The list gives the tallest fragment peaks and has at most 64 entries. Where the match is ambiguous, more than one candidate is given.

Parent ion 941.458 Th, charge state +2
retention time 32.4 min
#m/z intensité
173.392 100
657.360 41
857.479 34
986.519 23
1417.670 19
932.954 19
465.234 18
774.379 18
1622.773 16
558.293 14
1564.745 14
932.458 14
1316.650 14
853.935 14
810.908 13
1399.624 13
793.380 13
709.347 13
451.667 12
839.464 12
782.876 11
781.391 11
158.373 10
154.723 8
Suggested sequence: VGKDGTVTVEESNTFGLE - 0.90
PTMs: none
Chemical formula: C80H128N20O32
Theoretical neutral mass: 1880.9004 Da
Protein match: Chaperonin GroEL (groEL2, A0A0D8FX83)
Precursor neutral mass: 1880.901 Da
Specificity: one end was not made by the enzyme
Peak labels:
- b7, 657.36
- b9, 857.48
- b10, 986.52
- b14, 1417.67
- parent-NH3^2, 932.95
- y4, 465.23
- b15-NH3^2, 774.38
- b6, 558.29
- b15, 1564.75
- parent-H2O^2, 932.46
- b13, 1316.65
- b14^2, 709.35
- b9-H2O, 839.46
- b15^2, 782.88

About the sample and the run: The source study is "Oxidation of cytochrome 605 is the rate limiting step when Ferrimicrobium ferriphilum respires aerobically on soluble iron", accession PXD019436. Taxon: Ferrimicrobium acidiphilum DSM 19497. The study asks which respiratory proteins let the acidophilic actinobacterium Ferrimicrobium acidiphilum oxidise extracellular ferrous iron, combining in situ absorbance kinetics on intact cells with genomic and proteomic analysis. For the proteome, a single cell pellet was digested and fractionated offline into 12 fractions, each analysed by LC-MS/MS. The peptides come from proteins digested with trypsin. Instrument used: Orbitrap Fusion. Fragmentation used: HCD.